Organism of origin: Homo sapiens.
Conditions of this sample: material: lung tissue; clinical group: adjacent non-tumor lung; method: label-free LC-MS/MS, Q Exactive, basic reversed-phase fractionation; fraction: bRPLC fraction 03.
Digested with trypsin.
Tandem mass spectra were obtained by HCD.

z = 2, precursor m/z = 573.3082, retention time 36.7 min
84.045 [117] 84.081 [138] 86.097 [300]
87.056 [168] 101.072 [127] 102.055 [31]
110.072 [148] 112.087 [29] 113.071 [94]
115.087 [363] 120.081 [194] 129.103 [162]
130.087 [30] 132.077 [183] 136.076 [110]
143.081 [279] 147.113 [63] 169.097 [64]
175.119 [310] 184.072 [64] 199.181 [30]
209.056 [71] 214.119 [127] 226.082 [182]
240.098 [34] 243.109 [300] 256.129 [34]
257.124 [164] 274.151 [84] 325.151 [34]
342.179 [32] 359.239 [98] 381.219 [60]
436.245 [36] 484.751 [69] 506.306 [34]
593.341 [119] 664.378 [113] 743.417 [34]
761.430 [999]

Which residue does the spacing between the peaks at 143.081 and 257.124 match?
Spacing 114.043 -> asparagine (N), residue mass 114.043.

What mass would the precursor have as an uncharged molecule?
1144.602 Da = 2 × (m/z − 1.00728).

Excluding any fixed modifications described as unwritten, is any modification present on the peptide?
Yes, specifically carbamylation on the N-terminus.

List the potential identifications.
(carb)-VNQPASFAIR (0.99)

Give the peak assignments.
761.43  y7
115.09  a1
175.12  y1
243.11  internal-NQ
86.10  imm. L/I
143.08  b1
120.08  imm. F
87.06  imm. N
257.12  b2
101.07  imm. Q
593.34  y5
84.05  imm. Q-NH3
664.38  y6
359.24  y3
169.10  internal-PA
381.22  y7++
436.25  y8-H2O++
256.13  internal-PAS
506.31  y4
743.42  y7-H2O
240.10  b2-NH3
112.09  imm. R-NH3

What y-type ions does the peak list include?
y1, y3, y4, y5, y6 and y7.